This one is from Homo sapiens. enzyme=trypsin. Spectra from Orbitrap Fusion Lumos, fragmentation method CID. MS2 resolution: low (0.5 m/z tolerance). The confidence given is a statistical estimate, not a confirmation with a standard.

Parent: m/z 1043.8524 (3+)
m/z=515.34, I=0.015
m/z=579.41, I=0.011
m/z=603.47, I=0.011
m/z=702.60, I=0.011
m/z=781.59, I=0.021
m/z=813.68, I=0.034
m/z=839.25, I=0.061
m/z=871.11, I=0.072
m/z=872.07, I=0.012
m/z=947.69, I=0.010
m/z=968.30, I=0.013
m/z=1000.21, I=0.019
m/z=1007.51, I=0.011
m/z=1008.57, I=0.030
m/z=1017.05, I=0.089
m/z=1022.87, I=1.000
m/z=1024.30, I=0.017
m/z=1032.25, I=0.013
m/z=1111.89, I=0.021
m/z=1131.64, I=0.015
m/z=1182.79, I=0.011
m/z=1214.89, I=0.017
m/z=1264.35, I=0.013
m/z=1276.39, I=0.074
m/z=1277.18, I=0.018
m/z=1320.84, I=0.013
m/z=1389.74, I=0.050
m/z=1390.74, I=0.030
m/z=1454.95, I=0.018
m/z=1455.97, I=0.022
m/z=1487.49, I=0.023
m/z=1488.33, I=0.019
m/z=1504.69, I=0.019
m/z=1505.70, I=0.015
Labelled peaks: {"1389.74": "y9+", "839.25": "y12++", "1111.89": "y16++", "1276.39": "y19++", "871.11": "b13++", "1390.74": "y9+ isotope"}
Candidate: [+229.1629]-SM[+15.9949]DLSEYIIRGDDEEWNEVLNK[+229.1629], probability 90%
Calculated mass: 3128.5378 Da | Intensity explained: 17% | Backbone bonds with an ion: 4 of 21 | Protein: RNA cytidine acetyltransferase (NAT10, Q9H0A0)